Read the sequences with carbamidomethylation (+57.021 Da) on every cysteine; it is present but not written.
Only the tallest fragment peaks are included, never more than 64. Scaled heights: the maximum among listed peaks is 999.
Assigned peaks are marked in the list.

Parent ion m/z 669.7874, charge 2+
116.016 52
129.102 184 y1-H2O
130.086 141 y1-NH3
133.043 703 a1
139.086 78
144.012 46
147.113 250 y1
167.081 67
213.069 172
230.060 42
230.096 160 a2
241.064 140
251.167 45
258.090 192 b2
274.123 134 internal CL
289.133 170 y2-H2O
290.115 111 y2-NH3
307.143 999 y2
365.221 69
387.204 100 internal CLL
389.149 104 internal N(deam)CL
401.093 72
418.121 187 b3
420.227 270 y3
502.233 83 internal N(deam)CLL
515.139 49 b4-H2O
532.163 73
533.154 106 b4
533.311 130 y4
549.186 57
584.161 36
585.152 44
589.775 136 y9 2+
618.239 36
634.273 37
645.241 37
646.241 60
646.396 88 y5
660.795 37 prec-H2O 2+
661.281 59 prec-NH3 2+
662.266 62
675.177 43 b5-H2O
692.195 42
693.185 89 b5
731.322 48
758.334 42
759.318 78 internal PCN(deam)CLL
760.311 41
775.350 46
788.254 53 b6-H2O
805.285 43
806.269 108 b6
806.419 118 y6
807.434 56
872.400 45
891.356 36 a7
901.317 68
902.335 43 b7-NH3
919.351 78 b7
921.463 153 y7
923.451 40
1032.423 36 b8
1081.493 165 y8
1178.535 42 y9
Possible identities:
* CPCN(deam)CLLICK | 99%
Mods: deamidation on N4 | Elemental formula: C53H91N15O17S4 | Theoretical neutral mass: 1337.5600 Da | Precursor error: +0.2 ppm | Share of listed intensity explained: 76% | Bond coverage: 9 of 9 | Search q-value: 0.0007 | Residues whose order the peaks leave open: none

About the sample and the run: Origin (species): Homo sapiens. Sample conditions: strain: U2OS; material: cells; genotype: TMEM55B wild type-GFP expression (adenovirus); extract: GFP pull-down, gel band, chymotrypsin digest. The instrument in this experiment was Orbitrap Fusion Lumos; ions were fragmented by HCD.